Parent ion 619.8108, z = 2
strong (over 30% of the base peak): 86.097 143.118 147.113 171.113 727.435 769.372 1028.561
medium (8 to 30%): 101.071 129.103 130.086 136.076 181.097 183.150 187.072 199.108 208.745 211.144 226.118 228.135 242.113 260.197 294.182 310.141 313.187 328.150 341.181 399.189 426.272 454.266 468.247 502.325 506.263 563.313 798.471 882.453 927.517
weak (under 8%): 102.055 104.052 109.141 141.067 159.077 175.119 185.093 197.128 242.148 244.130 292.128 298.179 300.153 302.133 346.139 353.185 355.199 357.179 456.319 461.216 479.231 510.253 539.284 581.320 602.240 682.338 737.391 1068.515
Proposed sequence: GLGEISTASEFK
Match confidence: secure, 99%
Calculated mass: 1237.6190 Da; Error: -9.7 ppm; Matched intensity: 41%; Bond coverage: 8 of 11
Explained peaks:
86.10  immonium L/I
143.12  a_2
171.11  b_2
147.11  y_1
769.37  y_7
129.10  y_1-H2O
294.18  y_2
228.14  b_3
506.26  y_9²⁺
882.45  y_8
130.09  y_1-NH3
102.06  immonium E
357.18  b_4
510.25  y_4
682.34  y_6
1068.52  y_10
539.28  b_6-H2O
300.15  int(LGE)

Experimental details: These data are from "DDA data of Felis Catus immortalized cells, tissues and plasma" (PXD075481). The material is from Felis catus. Conditions of this sample: material: brain tissue; health: healthy. enzyme=trypsin. MS/MS on Q Exactive HF, fragmentation by HCD.